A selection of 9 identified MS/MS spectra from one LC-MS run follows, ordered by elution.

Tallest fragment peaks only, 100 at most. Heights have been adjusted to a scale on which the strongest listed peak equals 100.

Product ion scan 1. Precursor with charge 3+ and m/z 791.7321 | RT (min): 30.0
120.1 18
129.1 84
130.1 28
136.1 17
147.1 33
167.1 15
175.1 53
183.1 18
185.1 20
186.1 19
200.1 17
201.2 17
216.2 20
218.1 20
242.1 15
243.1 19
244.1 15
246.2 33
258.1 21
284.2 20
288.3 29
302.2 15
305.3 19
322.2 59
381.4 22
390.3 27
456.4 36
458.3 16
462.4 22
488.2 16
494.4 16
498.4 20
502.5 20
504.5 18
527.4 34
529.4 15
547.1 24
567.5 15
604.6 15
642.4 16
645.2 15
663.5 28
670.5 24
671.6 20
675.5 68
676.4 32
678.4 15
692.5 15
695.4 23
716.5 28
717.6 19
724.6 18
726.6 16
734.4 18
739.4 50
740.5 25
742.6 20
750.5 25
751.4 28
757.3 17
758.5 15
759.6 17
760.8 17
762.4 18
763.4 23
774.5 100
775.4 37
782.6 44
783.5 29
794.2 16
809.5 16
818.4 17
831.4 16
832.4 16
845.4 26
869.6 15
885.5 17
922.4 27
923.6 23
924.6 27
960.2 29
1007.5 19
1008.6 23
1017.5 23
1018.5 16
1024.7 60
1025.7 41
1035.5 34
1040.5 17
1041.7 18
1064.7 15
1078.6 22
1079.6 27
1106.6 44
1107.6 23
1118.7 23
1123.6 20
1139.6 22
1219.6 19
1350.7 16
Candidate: SFRENQC[Carbamidomethyl]IAKDPSTPDAPIVK
Estimated probability: 99%
Precursor error: -2.1 ppm
Matched intensity: 30%
Residues the ladder does not order: S1-Q6, P12-T14, P18-I19
Explained peaks: y1 +K 147.1; y2 +V 246.2; y4 +PI 456.4; y5 +A 527.4; y6 +D 642.4; y7 +P 739.4; y10 +PST 1024.7; y11 +D 1139.6; y14^2 +IAK 726.6; b6 762.4; b7 +C[Carbamidomethyl] 922.4; b8 +I 1035.5; b9 +A 1106.6; b11^2 +KD 675.5; b19^2 1064.7; y1-H2O 129.1; b8-H2O 1017.5; a6 734.4; Imm-F 120.1; y7 13C 740.5; y10 13C 1025.7; b9 13C 1107.6

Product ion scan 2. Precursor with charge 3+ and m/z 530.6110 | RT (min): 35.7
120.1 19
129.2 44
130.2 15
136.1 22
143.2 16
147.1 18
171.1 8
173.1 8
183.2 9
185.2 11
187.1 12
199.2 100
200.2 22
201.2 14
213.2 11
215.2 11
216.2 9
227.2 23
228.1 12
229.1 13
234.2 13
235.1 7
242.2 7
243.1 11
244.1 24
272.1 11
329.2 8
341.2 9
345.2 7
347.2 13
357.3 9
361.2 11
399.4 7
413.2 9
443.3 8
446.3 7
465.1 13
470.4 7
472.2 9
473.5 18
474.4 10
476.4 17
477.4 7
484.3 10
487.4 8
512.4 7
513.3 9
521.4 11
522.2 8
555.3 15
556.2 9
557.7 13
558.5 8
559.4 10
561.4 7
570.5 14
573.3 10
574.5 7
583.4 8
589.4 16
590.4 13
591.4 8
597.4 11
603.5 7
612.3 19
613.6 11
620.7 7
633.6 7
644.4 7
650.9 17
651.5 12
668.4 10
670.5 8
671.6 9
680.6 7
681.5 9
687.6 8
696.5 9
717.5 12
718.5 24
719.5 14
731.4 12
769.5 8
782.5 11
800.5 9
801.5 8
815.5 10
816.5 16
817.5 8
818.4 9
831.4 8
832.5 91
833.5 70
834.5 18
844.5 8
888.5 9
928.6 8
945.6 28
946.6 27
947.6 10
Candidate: EC[Carbamidomethyl]GEGEKLQLVLSK
Estimated probability: 90%
Precursor error: -1.2 ppm
Matched intensity: 12%
Residues the ladder does not order: E1-C2, G3-E6, V11-L12
Explained peaks: y1 +K 147.1; y2 +S 234.2; y4 +VL 446.3; y5 +L 559.4; y6 +Q 687.6; y7 +L 800.5; y8 +K 928.6; y8^2 465.1; y12^2 650.9; y1-H2O 129.2; b8-H2O^2 443.3; y3 or b3 347.2

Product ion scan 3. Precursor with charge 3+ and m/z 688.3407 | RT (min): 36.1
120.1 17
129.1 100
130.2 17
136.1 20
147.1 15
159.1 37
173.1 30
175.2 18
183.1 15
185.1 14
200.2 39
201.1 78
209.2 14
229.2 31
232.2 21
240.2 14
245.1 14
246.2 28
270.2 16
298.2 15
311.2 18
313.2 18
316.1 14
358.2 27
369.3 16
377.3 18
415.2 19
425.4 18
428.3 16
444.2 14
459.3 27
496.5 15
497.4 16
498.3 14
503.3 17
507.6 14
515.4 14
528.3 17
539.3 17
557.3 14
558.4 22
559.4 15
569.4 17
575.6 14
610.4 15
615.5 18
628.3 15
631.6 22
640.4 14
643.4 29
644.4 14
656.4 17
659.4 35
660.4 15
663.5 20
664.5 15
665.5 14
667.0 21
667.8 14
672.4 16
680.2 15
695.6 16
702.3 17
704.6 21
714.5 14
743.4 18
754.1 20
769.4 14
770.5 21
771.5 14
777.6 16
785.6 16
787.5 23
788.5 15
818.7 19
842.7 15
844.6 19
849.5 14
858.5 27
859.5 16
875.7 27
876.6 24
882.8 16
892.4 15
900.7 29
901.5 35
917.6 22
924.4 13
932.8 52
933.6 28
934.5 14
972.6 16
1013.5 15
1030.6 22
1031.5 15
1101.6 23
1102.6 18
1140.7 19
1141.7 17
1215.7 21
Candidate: AKLDEVQSDLDM[Oxidation]AQKEAR
Estimated probability: 99%
Precursor error: +0.1 ppm
Matched intensity: 19%
Residues the ladder does not order: A1-K2, S8-D11, A13-Q14, K15-E16
Explained peaks: y1 +R 175.2; y2 +A 246.2; y4 +KE 503.3; y6 +AQ 702.3; y7 +M[Oxidation] 849.5; y11^2 640.4; y12^2 +Q 704.6; y13^2 +V 754.1; y14^2 +E 818.7; y16^2 +LD 932.8; b2 +AK 200.2; b3 +L 313.2; b4 +D 428.3; b5 +E 557.3; b6 +V 656.4; y2-NH3 229.2; b2-NH3 183.1; y9^2 or b5-H2O 539.3

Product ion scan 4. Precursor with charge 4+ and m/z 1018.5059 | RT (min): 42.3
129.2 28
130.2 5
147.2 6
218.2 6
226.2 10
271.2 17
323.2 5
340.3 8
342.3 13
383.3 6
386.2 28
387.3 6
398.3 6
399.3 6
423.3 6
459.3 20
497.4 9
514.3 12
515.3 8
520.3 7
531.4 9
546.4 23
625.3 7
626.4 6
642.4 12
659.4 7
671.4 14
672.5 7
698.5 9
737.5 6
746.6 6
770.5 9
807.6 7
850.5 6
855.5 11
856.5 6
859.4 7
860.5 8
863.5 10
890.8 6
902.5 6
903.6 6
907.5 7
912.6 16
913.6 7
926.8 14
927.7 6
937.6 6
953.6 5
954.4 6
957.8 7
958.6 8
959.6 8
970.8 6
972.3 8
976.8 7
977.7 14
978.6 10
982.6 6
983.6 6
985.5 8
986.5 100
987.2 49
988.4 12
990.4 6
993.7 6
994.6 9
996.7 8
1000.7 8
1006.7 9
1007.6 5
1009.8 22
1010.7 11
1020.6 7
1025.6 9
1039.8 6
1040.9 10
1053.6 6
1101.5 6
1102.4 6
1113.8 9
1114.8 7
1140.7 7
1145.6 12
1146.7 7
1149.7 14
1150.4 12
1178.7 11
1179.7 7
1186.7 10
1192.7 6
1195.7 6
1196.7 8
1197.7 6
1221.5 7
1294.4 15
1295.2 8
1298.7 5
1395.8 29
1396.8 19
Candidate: VSGPGVEPHGVEPNKPTYFNIAC[Carbamidomethyl]EGAGKGDVHVGVEPAAK
Estimated probability: 99%
Precursor error: -0.3 ppm
Matched intensity: 29%
Residues the ladder does not order: V1-G5, P8-H9, V11-E12, P13-K15, P16-Y18, F19-I21, A22-K28, G29-D30, G34-E36, P37-A38
Explained peaks: y1 +K 147.2; y2 +A 218.2; y4 +PA 386.2; y7 +GVE 671.4; y8 +V 770.5; y9 +H 907.5; y10 +V 1006.7; y12 +GD 1178.7; y19^2 926.8; y22^2 +FNI 1113.8; y25^2 +PTY 1294.4; y25^3 863.5; y33^3 1149.7; b5 398.3; b6 +V 497.4; b9 +EPH 860.5; b10^2 +G 459.3; b12 +VE 1145.6; y1-H2O 129.2; y3-H2O 271.2; b3-H2O 226.2; b4-H2O 323.2; y4 13C 387.3; y7 13C 672.5; y10 13C 1007.6; b12 13C 1146.7; y12 13C 1179.7

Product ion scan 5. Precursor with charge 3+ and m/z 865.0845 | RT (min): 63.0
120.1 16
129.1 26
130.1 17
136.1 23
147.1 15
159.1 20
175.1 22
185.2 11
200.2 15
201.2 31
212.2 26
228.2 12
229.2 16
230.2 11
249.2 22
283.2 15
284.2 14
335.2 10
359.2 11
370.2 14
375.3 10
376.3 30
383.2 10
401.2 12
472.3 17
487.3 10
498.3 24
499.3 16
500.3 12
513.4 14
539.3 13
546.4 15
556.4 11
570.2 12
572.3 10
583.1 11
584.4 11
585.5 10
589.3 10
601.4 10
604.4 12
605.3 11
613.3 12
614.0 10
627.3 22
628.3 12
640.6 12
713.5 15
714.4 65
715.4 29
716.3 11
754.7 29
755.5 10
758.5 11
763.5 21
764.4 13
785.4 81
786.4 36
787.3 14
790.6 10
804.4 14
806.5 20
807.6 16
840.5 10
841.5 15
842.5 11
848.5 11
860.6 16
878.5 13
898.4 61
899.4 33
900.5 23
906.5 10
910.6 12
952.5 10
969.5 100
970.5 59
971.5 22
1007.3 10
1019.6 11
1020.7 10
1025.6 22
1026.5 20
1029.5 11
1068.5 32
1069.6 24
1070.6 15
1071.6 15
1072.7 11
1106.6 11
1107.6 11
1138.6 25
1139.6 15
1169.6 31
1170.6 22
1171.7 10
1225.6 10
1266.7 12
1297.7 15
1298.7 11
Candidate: DIM[Oxidation]YKPNFISAQTVALASEYC[Carbamidomethyl]R
Estimated probability: 99%
Precursor error: -1.4 ppm
Matched intensity: 51%
Residues the ladder does not order: D1-I2, K5-N7
Explained peaks: y1 +R 175.1; y2 +C[Carbamidomethyl] 335.2; y3 +Y 498.3; y4 +E 627.3; y5 +S 714.4; y6 +A 785.4; y7 +L 898.4; y8 +A 969.5; y9 +V 1068.5; y10 +T 1169.6; y11 +Q 1297.7; b2 +DI 229.2; b3 +M[Oxidation] 376.3; b4 +Y 539.3; b7 +KPN 878.5; b8 +F 1025.6; b8^2 513.4; b9 +I 1138.6; b10 +S 1225.6; b13^2 +AQT 763.5; b15^2 +VA 848.5; a2 201.2; Imm-F 120.1; Imm-Y 136.1; y4 13C 628.3; y5 13C 715.4; y6 13C 786.4; y7 13C 899.4; y8 13C 970.5; y9 13C 1069.6; b9 13C 1139.6; y10 13C 1170.6; y11 13C 1298.7

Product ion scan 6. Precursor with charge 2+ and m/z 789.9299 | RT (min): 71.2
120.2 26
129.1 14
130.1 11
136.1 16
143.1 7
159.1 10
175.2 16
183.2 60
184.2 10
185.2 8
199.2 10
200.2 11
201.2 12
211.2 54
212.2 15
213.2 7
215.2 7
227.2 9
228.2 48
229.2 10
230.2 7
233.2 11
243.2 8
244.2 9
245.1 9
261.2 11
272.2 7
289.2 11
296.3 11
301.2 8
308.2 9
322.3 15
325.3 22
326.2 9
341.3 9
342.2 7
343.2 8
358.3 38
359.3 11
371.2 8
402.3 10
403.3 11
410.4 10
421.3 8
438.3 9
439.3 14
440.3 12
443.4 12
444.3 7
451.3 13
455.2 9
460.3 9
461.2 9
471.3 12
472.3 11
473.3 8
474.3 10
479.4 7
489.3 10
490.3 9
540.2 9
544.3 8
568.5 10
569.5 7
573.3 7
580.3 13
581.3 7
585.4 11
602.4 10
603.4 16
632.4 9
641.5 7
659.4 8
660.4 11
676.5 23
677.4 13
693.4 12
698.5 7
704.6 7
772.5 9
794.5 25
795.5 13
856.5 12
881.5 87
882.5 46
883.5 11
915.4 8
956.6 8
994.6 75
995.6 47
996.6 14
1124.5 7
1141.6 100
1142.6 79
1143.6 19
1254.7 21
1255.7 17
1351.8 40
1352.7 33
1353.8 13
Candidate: INPLFLSTIEEFR
Estimated probability: 99%
Precursor error: -0.1 ppm
Matched intensity: 54%
Residues the ladder does not order: I1-N2
Explained peaks: y1 +R 175.2; y2 +F 322.3; y3 +E 451.3; y4 +E 580.3; y5 +I 693.4; y6 +T 794.5; y7 +S 881.5; y8 +L 994.6; y9 +F 1141.6; y10 +L 1254.7; y11 +P 1351.8; b2 +IN 228.2; b3 +P 325.3; b4 +L 438.3; b5 +F 585.4; b6 +L 698.5; y9-NH3 1124.5; b2-NH3 211.2; b3-NH3 308.2; b4-NH3 421.3; b5-NH3 568.5; a2 200.2; a4 410.4; y11^2 or y5-NH3 676.5; Imm-F 120.2; y6 13C 795.5; y7 13C 882.5; y8 13C 995.6; y9 13C 1142.6; y10 13C 1255.7; y11 13C 1352.7

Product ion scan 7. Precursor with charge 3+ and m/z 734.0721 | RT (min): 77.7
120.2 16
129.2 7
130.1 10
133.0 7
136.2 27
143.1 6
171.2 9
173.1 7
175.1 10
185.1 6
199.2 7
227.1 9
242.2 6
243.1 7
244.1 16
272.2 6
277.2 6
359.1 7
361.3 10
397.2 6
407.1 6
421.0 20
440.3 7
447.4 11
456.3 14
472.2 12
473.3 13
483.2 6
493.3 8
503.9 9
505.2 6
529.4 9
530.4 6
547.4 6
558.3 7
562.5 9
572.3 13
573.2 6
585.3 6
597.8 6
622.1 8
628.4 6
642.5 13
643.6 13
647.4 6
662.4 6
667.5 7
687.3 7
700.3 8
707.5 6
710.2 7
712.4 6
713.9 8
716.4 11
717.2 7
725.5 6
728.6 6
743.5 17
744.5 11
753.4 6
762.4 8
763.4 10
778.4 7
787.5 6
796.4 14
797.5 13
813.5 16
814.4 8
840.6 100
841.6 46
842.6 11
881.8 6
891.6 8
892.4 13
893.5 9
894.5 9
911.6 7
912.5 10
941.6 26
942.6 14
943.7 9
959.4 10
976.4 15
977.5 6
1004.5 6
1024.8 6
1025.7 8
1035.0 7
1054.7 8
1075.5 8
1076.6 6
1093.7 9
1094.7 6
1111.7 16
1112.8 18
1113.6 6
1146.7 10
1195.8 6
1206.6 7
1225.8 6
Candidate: DQDNVQLYLGLTPTGIAIIR
Estimated probability: 99%
Precursor error: +2.1 ppm
Matched intensity: 46%
Residues the ladder does not order: D1-Q2, I16-I19
Explained peaks: y1 +R 175.1; y5 585.3; y6 +G 642.5; y7 +T 743.5; y8 +P 840.6; y8^2 421.0; y9 +T 941.6; y10 +L 1054.7; y11 +G 1111.7; b2 +DQ 244.1; b3 +D 359.1; b4 +N 473.3; b5 +V 572.3; b6 +Q 700.3; b7 +L 813.5; b8 +Y 976.4; y7-H2O 725.5; y11-H2O 1093.7; b2-NH3 227.1; b7-NH3 796.4; b8-NH3 959.4; b17-H2O^2 891.6; Imm-Y 136.2; b5 13C 573.2; y7 13C 744.5; b7 13C 814.4; y8 13C 841.6; y9 13C 942.6; b8 13C 977.5; y11-H2O 13C 1094.7

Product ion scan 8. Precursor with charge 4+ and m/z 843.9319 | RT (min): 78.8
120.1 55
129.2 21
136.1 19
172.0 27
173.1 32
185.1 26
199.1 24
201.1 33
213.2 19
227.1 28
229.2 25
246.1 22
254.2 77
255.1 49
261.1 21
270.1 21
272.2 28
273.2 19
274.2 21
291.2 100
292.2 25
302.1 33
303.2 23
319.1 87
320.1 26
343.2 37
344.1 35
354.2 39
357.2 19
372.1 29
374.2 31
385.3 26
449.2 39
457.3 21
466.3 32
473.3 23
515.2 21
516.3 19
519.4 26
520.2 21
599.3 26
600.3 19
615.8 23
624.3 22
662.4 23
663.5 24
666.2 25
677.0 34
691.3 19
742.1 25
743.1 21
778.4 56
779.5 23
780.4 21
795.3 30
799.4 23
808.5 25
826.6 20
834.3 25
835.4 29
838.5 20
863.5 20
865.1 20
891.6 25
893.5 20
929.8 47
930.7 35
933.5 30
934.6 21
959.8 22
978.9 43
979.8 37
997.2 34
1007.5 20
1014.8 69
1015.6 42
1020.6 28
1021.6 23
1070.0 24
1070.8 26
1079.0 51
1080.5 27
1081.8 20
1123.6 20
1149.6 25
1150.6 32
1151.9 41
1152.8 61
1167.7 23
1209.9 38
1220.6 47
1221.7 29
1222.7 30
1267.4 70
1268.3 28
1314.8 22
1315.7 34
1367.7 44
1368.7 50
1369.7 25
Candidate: ATVLLDDINDFQAVNEVYKTFFTEKQPAR
Estimated probability: 99%
Precursor error: -1.6 ppm
Matched intensity: 23%
Residues the ladder does not order: A1-T2, L5-N9, V14-T20, F21-E24, K25-Q26, A28-R29
Explained peaks: y2 +AR 246.1; y3 +P 343.2; y5 +KQ 599.3; y9 1123.6; y16^2 978.9; y17^2 +A 1014.8; y18^2 +Q 1079.0; y19^2 +F 1151.9; y20^2 +D 1209.9; y25^3 997.2; b2 +AT 173.1; b3 +V 272.2; b4 +L 385.3; y2-NH3 229.2; b3-H2O 254.2; y17^3 or y11^2 677.0; y15^2 or b17^2 929.8; Imm-F 120.1; Imm-Y 136.1

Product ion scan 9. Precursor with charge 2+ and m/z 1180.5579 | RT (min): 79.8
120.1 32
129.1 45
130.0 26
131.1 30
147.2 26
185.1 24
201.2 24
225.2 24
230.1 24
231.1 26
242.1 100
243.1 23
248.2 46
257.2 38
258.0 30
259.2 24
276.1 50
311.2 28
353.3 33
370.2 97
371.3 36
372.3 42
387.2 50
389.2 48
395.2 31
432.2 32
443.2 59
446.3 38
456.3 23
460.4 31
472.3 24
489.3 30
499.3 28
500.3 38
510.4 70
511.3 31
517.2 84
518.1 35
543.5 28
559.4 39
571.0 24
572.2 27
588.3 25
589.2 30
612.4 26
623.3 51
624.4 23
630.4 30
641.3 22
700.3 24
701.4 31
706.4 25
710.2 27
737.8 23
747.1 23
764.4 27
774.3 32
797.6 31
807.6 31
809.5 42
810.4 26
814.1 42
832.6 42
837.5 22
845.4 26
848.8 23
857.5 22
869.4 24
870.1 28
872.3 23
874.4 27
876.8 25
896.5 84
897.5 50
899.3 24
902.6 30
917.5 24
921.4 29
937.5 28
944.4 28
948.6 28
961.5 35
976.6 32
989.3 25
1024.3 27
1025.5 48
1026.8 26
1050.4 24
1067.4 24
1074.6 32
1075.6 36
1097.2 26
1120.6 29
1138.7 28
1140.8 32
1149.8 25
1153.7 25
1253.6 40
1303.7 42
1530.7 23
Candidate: LQQFIAEYNDIESWLDM[Oxidation]TK
Estimated probability: 99%
Precursor error: -1.3 ppm
Matched intensity: 38%
Residues the ladder does not order: L1-Q2, Y8-N9
Explained peaks: y1 +K 147.2; y2 +T 248.2; y3 +M[Oxidation] 395.2; y4 +D 510.4; y5 +L 623.3; y6 +W 809.5; y7 +S 896.5; y8 +E 1025.5; y9 +I 1138.7; y10 +D 1253.6; y12 +YN 1530.7; b2 +LQ 242.1; b3 +Q 370.2; b4 +F 517.2; b5 +I 630.4; b6 +A 701.4; y1-H2O 129.1; y2-NH3 231.1; y9-H2O 1120.6; b2-NH3 225.2; b4-H2O 499.3; b4-NH3 500.3; b5-H2O 612.4; a4 489.3; Imm-F 120.1; y4 13C 511.3; b4 13C 518.1; y5 13C 624.4; y6 13C 810.4; y7 13C 897.5

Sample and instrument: organism=Exaiptasia diaphana. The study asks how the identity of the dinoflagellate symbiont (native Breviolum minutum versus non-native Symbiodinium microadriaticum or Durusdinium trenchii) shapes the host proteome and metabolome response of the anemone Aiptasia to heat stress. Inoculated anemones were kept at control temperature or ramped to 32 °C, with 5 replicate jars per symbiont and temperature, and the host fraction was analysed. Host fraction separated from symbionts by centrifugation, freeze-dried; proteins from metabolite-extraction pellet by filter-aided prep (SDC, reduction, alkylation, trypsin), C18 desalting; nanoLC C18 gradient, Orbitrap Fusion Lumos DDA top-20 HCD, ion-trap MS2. Conditions of this sample: material: host tissue fraction (symbionts removed). The digestion used trypsin. Instrument: Orbitrap Fusion Lumos; fragmentation: HCD. Fragments were measured at unit resolution, so match them within 0.5 m/z.